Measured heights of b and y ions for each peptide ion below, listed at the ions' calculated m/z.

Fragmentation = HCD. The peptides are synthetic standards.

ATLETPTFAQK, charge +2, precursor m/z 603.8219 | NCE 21
-----
(147.1128 80) y1
(173.0921 250) b2
(275.1714 60) y2
(286.1761 80) b3
(346.2085 70) y3
(396.7162 50) y7++
(415.2187 300) b4
(461.2375 20) y8++
(493.2769 40) y4
(516.2664 270) b5
(517.7795 560) y9++
(568.3033 100) y10++
(594.3246 30) y5
(691.3774 1000) y6
(714.3668 10) b7
(792.4250 840) y7
(861.4352 20) b8
(921.4677 600) y8
(932.4724 20) b9
(1034.5516 290) y9
(1060.5310 30) b10
-----

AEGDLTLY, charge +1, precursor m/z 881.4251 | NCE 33
-----
(182.0812 60) y1
(201.0870 550) b2
(258.1085 170) b3
(295.1652 140) y2
(373.1354 1000) b4
(396.2129 40) y3
(486.2195 280) b5
(509.2970 20) y4
(587.2672 410) b6
(700.3512 100) b7
-----

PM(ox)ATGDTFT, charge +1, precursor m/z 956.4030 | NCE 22
-----
(245.0954 120) b2
(316.1326 220) b3
(417.1802 280) b4
(474.2017 100) b5
(540.2300 10) y5
(589.2286 1000) b6
(641.2777 150) y6
(690.2763 360) b7
(712.3148 360) y7
(837.3447 880) b8
(859.3502 50) y8
-----

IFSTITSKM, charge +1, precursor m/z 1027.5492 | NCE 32
-----
(261.1598 850) b2
(278.1533 550) y2
(348.1918 250) b3
(365.1853 483) y3
(449.2395 650) b4
(466.2330 1000) y4
(562.3235 183) b5
(579.3171 183) y5
(663.3712 200) b6
(680.3647 150) y6
(767.3968 267) y7
(914.4652 217) y8
-----

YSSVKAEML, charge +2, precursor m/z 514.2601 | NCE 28
-----
(132.1019 510) y1
(251.1026 550) b2
(263.1424 220) y2
(338.1347 30) b3
(383.1925 50) b7++
(437.2031 20) b4
(448.7128 10) b8++
(463.2221 20) y4
(565.2980 50) b5
(591.3171 330) y5
(636.3351 70) b6
(690.3855 150) y6
(765.3777 570) b7
(777.4175 1000) y7
(864.4495 710) y8
(896.4182 410) b8
-----

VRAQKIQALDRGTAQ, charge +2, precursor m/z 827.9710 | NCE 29
-----
(147.0764 111) y1
(256.1768 167) b2
(327.2139 56) b3
(455.2725 56) b4
(532.2838 1000) y5
(583.3674 56) b5
(640.3833 500) b11++
(647.3107 111) y6
(696.4515 111) b6
(700.3862 56) y13++
(754.9364 556) b14++
(760.3948 56) y7
(824.5101 111) b7
(831.4319 167) y8
(959.4905 167) y9
(1008.6313 111) b9
(1072.5746 167) y10
(1123.6582 778) b10
(1200.6696 111) y11
(1399.7653 278) y13
-----

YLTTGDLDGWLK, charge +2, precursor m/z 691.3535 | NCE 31
-----
(147.1128 110) y1
(260.1969 100) y2
(277.1547 520) b2
(378.2024 100) b3
(446.2762 50) y3
(502.7560 40) y9++
(503.2976 260) y4
(553.2798 30) y10++
(618.3246 110) y5
(731.4086 170) y6
(846.4356 100) y7
(903.4570 450) y8
(1004.5048 430) y9
(1105.5524 1000) y10
(1218.6365 80) y11
-----

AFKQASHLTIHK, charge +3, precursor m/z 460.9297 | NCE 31
-----
(147.1128 550) y1
(219.1128 270) b2
(284.1717 460) y2
(374.7269 180) y6++
(385.7008 250) b7++
(442.2429 60) b8++
(453.7614 140) y8++
(475.2664 80) b4
(492.7667 140) b9++
(498.3035 310) y4
(517.7907 380) y9++
(581.8382 1000) y10++
(611.3875 380) y5
(617.8382 150) b11++
(633.3355 50) b6
(655.3724 80) y11++
(748.4464 150) y6
(770.3944 70) b7
(835.4785 80) y7
(906.5156 230) y8
(1034.5741 80) y9
(1097.6102 130) b10
-----

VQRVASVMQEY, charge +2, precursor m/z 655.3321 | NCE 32
-----
(182.0812 540) y1
(228.1343 40) b2
(311.1237 40) y2
(370.7243 70) b7++
(384.2354 110) b3
(436.2446 40) b8++
(439.1823 40) y3
(483.3038 40) b4
(500.2738 30) b9++
(554.3409 170) b5
(564.7952 50) b10++
(570.2228 20) y4
(641.3729 290) b6
(740.4413 1000) b7
(871.4818 930) b8
(999.5404 530) b9
(1082.5299 30) y9
(1128.5830 120) b10
-----

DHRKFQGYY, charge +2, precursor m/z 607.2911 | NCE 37
-----
(182.0812 1000) y1
(253.0931 680) b2
(345.1445 420) y2
(409.1942 300) b3
(435.2225 270) b7++
(516.7542 320) b8++
(537.2892 180) b4
(549.7776 330) y8++
(684.3576 260) b5
(812.4162 280) b6
(869.4377 330) b7
(961.4890 390) y7
-----

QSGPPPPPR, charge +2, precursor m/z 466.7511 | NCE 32
-----
(175.1190 190) y1
(216.0979 120) b2
(272.1717 90) y2
(282.1686 190) y5++
(330.6950 360) y6++
(359.2057 40) y7++
(369.2245 220) y3
(466.2773 950) y4
(563.3300 1000) y5
(660.3828 290) y6
(717.4042 620) y7
(804.4363 220) y8
-----